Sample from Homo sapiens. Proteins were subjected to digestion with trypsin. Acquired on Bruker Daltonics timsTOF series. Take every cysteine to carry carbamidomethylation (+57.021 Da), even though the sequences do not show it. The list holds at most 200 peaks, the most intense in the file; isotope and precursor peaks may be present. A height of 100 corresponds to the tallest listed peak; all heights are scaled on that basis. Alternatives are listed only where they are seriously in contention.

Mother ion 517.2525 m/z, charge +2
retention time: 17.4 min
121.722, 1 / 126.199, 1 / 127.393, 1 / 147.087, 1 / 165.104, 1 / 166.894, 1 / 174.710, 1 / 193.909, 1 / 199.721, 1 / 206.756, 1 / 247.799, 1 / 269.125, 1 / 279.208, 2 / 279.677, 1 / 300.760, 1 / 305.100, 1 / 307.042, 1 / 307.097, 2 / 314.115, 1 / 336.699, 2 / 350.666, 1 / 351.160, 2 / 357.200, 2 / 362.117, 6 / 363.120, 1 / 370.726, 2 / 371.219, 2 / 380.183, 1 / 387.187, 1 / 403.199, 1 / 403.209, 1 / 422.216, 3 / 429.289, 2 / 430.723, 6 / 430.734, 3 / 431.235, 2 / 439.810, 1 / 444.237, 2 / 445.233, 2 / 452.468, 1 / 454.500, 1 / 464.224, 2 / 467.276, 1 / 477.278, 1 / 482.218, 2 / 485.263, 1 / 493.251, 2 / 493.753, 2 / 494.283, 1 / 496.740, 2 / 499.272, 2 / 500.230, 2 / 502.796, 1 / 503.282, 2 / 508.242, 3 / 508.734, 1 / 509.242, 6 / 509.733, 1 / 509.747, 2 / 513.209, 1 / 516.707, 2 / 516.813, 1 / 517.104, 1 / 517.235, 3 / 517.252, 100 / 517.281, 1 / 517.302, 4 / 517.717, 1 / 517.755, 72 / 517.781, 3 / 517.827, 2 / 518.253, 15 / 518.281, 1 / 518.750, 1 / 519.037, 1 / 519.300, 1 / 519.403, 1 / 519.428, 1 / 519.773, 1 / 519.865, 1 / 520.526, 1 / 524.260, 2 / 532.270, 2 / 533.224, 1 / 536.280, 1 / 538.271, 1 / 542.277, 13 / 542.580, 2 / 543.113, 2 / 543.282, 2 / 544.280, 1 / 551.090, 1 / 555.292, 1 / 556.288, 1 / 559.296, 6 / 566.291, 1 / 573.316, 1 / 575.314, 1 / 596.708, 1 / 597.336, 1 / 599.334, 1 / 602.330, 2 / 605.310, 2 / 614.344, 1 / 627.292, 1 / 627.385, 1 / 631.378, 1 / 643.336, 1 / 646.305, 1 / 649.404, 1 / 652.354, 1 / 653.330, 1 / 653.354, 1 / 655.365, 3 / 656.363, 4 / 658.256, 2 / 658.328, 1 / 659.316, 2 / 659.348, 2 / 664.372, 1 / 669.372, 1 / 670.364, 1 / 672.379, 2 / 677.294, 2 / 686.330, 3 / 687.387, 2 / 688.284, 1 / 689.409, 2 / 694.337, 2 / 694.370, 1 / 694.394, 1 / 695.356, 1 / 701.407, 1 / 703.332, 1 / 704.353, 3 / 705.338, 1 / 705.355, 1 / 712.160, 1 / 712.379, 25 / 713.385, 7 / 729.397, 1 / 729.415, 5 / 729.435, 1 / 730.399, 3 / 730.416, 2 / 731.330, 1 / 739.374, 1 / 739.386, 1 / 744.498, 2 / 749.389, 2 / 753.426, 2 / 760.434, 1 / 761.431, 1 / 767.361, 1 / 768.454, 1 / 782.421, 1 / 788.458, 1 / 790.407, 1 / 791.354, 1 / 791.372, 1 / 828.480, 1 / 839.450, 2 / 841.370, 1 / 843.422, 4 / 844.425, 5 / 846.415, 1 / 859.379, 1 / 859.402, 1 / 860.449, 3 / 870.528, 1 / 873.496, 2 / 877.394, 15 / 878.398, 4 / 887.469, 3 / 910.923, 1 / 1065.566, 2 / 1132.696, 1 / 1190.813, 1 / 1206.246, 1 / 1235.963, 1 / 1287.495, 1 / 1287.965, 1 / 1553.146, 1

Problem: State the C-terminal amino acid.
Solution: Arginine, written R.

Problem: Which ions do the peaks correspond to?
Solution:
- b2, 305.100
- y6 2+, 336.699
- b3, 362.117
- b3 iso1, 363.120
- y3-NH3, 371.219
- y8-NH3 2+, 422.216
- y8 2+, 430.734
- y8 2+ iso1, 431.235
- y4-NH3, 485.263
- p-H2O 2+, 508.242
- p-NH3 2+, 508.734
- p 2+, 517.252
- y5-NH3, 542.277
- y5-NH3 iso1, 543.282
- y5-NH3 iso2, 544.280
- y5, 559.296
- y6-NH3, 655.365
- y6, 672.379
- y7-NH3, 712.379
- y7-NH3 iso1, 713.385
- y7, 729.415
- y7 iso1, 730.416
- b8-H2O, 841.370
- y8-NH3, 843.422
- b8, 859.402
- y8, 860.449

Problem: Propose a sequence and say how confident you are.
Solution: [Acetyl]-MMGLGNGRR
Match confidence: 99%

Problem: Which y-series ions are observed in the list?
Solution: y5, y6, y7 and y8.

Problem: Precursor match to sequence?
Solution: Using the theoretical m/z of 517.2551, one obtains an error of -5.1 ppm.

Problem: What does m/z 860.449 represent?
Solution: mz=860.449; ion=y8; description=the last 8 residues (MGLGNGRR), charge 1+